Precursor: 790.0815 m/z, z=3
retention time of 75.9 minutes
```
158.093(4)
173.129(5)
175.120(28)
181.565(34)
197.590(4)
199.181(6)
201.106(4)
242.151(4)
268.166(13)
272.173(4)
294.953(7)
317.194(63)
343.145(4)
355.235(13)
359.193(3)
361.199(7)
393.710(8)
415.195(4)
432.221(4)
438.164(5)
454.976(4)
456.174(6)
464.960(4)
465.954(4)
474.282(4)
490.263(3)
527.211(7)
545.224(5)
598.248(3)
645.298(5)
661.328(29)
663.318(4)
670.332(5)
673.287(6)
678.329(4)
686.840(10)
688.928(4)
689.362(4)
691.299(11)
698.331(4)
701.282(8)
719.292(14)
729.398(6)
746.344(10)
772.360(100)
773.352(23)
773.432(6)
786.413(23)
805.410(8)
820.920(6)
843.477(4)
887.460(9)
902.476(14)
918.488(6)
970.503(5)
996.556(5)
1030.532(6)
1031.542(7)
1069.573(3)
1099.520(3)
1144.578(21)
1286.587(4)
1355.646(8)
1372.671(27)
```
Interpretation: ILQLC(cam)TPK(ac)PMNQEEK(ac)LWR
Posterior probability: 90%
Cleavages seen: 10 of 17 | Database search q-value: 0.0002 | Taxon: Saccharomyces cerevisiae | Precursor neutral mass: 2367.223 Da | Order not shown by the fragments: I1-Q3, L4-T6, P7-K8, P9-M10, E14-K15
Ions assigned: 158.09 y1-NH3, 175.12 y1, 199.18 a2, 343.15 int(PMN), 355.24 b3, 361.20 y2, 474.28 y3, 678.33 y10-NH3++, 686.84 y10++, 729.40 b6, 773.43 y5, 902.48 y6, 996.56 b8, 1030.53 y7, 1031.54 y7 13C, 1144.58 y8, 1355.65 y10-NH3, 1372.67 y10

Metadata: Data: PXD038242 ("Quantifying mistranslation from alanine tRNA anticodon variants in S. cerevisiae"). The sample comes from Saccharomyces cerevisiae. Sample conditions: material: cells; medium: medium lacking leucine and uracil. Proteolysis was carried out with trypsin. Fragmentation by HCD; spectra measured on Orbitrap Eclipse.